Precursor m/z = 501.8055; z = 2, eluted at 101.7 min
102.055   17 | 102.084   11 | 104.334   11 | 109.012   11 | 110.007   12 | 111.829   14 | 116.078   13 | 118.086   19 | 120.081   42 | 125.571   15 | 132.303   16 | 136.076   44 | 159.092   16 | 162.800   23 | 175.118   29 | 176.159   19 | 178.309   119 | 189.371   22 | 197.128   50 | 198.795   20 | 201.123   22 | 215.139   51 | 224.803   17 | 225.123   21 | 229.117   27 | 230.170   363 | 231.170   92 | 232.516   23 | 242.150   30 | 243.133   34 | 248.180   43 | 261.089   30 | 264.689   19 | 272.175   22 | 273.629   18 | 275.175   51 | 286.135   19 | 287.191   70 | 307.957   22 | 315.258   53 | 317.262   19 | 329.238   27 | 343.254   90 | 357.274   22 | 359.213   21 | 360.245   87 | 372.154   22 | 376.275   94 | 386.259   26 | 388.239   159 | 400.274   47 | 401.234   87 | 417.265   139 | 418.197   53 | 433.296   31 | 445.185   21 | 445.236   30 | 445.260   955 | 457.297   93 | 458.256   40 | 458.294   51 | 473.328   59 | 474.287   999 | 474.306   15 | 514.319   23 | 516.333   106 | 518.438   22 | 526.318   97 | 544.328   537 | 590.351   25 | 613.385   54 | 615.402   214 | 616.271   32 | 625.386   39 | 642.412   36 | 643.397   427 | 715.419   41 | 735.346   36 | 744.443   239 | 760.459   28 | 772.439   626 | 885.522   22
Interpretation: (tmt)-LGGSVELV [secure]
Molecular formula: C42[13C]4H80N9[15N]O14; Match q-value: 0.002; Protein match: Cytosolic non-specific dipeptidase (Cndp2, Q9D1A2); Location: 55-62
Fragment matches:
772.439	b6
544.328	b4
643.397	b5
230.170	intact tag
744.443	a6
615.402	a5
516.333	a4
526.318	b4-H2O
457.297	b3
231.170	y2
343.254	b1
315.258	a1
400.274	b2
625.386	b5-H2O
885.522	b7
118.086	y1
102.055	imm. E

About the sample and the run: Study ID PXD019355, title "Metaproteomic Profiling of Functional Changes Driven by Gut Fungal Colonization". Source organism: Mus musculus. Sample details: material: jejunal tissue. Digestion was done with trypsin. Precursors were fragmented using HCD; instrument: Orbitrap Fusion Lumos.